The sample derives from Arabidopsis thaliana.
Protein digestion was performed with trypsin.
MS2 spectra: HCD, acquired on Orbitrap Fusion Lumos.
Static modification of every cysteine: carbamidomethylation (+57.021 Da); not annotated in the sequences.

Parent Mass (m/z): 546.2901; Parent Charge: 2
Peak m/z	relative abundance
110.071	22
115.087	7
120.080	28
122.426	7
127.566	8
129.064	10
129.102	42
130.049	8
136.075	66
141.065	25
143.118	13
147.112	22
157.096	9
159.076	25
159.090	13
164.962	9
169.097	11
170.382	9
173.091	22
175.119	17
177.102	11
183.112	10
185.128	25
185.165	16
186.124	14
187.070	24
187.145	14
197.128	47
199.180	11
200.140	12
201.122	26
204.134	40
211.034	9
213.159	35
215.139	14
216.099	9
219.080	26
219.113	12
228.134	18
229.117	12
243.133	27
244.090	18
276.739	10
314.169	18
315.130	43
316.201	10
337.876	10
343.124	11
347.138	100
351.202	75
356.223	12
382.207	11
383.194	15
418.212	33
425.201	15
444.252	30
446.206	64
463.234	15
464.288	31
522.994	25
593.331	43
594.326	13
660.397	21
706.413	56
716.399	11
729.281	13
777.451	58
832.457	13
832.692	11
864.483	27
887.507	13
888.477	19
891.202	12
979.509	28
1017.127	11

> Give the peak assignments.
Imm-F (120.080), y1-H2O (129.102), y1 (147.112), a2 (159.076), y2-H2O (186.124), b2 (187.070), y2 (204.134), int. ALE (314.169), b3 (315.130), y3 (351.202), y8-H2O++ (444.252), y4 (464.288), y5 (593.331), y6 (706.413), y7 (777.451), y8-H2O (887.507), y8-NH3 (888.477)

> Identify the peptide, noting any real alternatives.
ADQALEIFGK - almost certain, 99%

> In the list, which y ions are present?
y1, y2, y3, y4, y5, y6 and y7.

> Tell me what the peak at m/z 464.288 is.
The peak at m/z 464.288 is assigned to y4, which represents the last 4 residues (IFGK), charge 1+.

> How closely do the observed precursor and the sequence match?
Since the calculated m/z is 546.2902, the error works out to -0.2 ppm.